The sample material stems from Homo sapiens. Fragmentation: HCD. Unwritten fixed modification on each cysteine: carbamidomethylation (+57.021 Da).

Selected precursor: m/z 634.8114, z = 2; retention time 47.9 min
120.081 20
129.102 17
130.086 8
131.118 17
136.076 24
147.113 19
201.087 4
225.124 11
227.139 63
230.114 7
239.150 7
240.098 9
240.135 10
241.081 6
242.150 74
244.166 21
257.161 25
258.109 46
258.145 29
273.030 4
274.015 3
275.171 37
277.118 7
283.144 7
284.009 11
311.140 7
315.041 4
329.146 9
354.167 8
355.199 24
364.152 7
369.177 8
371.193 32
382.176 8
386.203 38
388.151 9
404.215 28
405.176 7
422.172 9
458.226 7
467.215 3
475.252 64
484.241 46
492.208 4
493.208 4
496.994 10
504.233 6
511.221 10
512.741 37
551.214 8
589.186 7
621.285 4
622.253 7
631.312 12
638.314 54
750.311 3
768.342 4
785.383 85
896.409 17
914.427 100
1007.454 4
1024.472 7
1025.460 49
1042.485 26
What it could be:
- [Acetyl]-ALQEFYAEQK: very strong, 99%
Modified residues: acetylation on the N-terminus
Chemical formula: C58H85N13O19
Calculated monoisotopic mass: 1267.6085 Da
Precursor mass error: -0.2 ppm
Matched intensity: 86%
Neutral mass: 1267.608 Da
Residues the ladder does not order: A1-L2
Peak labels: 120.08 F immonium, 129.10 y(1)-H2O, 130.09 y(1)-NH3, 136.08 Y immonium, 147.11 y(1), 201.09 int. AE, 227.14 b(2), 230.11 int. QE-CO, 240.10 int. QE-H2O, 242.15 int. LQ, 257.16 y(2)-H2O, 258.11 int. QE, 258.15 y(2)-NH3, 275.17 y(2), 277.12 int. EF, 283.14 int. FY-CO, 311.14 int. FY, 329.15 int. AEQ, 355.20 b(3), 364.15 int. YAE, 371.19 int. LQE, 382.18 int. FYA, 386.20 y(3)-H2O, 404.22 y(3), 405.18 int. QEF, 458.23 y(4)-NH3, 467.22 b(4)-NH3, 475.25 y(4), 484.24 b(4), 492.21 int. YAEQ, 511.22 int. EFYA, 512.74 y(8)-H2O++, 621.29 y(5)-NH3, 631.31 b(5), 638.31 y(5), 785.38 y(6), 896.41 y(7)-H2O, 914.43 y(7), 1024.47 y(8)-H2O, 1025.46 y(8)-NH3, 1042.49 y(8)